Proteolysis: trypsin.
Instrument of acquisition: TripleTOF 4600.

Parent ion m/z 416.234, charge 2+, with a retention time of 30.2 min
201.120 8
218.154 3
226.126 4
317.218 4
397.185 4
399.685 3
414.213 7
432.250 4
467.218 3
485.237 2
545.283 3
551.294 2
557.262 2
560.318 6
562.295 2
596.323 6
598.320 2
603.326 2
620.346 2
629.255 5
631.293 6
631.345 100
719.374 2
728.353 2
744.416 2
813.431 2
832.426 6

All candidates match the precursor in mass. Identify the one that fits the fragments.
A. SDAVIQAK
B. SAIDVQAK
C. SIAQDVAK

Candidate C. Ion types: b and y; matched: 2 for A, 2 for B and 6 for C.

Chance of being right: 98%
Peak annotations: y(2) at 218.154, y(3) at 317.218, y(4) at 432.250, y(6) at 631.345, y(7) at 744.416, b(2) at 201.120